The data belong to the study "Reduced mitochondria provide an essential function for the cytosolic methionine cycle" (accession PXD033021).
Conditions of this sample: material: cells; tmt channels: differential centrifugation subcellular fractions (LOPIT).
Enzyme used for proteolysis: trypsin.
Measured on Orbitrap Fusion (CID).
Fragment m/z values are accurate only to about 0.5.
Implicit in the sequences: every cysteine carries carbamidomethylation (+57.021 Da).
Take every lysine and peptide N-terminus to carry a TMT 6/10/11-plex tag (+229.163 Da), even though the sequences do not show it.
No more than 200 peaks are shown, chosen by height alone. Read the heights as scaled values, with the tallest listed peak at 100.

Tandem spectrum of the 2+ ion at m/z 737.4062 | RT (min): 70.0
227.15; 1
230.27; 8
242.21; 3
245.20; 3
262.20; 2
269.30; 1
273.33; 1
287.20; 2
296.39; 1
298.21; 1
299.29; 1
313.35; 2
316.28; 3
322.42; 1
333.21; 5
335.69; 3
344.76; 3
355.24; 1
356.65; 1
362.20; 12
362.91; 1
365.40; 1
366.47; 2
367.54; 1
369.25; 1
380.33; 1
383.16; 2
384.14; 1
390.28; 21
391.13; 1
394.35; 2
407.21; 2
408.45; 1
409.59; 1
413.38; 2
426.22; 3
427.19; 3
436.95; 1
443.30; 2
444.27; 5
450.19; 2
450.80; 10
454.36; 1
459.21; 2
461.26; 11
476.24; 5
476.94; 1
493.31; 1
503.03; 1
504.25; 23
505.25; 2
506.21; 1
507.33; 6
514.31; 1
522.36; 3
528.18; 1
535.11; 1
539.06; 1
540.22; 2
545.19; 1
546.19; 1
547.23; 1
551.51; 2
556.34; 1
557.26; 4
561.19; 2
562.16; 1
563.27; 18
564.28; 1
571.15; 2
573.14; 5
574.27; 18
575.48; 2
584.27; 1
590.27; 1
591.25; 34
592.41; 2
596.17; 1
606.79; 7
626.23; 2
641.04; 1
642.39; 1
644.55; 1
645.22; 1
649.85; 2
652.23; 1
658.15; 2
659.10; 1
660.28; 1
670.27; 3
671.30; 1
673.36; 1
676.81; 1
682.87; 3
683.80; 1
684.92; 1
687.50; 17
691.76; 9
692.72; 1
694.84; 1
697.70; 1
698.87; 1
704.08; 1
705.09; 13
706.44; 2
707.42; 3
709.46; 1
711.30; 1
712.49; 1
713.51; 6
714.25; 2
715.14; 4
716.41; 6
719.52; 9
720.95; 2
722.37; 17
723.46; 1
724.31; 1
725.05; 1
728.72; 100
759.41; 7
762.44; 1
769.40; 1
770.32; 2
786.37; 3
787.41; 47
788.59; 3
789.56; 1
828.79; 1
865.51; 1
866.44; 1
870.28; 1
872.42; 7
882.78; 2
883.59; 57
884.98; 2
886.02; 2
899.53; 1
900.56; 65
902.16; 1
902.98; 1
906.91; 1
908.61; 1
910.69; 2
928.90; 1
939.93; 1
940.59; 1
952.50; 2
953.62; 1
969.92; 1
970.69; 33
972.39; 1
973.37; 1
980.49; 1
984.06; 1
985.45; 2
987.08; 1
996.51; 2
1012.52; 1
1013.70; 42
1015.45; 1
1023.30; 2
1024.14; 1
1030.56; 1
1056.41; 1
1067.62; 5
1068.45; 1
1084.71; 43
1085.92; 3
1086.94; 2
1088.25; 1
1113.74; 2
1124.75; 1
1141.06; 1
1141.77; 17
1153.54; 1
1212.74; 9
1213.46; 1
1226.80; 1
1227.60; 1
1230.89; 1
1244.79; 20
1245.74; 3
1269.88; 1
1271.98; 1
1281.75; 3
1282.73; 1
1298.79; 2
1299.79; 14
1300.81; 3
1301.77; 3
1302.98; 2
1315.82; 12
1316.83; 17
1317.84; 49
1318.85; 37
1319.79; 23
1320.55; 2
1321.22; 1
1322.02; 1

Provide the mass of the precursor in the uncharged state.
Applying (m/z − 1.00728) × 2 yields 1472.798 Da.

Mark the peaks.
245.20: y2-17 | 316.28: y3-17 | 333.21: y3 | 362.20: a1 | 390.28: b1 | 391.13: b1 isotope | 444.27: y4-17 | 461.26: y4 | 476.24: a2 | 504.25: b2 | 505.25: b2 isotope | 563.27: a3 | 574.27: y5 or b3-17 | 591.25: b3 | 592.41: b3 isotope | 687.50: y6 | 728.72: precursor-18^2 | 787.41: b5 | 788.59: b5 isotope | 883.59: y8 | 900.56: b6 | 970.69: y9 | 1013.70: b7 | 1067.62: y10-17 | 1068.45: y10-17 isotope | 1084.71: y10 | 1113.74: a8 | 1141.77: b8 | 1212.74: b9 | 1281.75: b10-18 | 1282.73: b10-18 isotope | 1299.79: b10 | 1300.81: b10 isotope

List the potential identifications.
  CNSPVIIQASR (confidence 0.99)

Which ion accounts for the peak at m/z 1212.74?
m/z 1212.74 represents b9, namely the first 9 residues (CNSPVIIQA), charge 1+.

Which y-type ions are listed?
y3, y4, y6, y8, y9 and y10.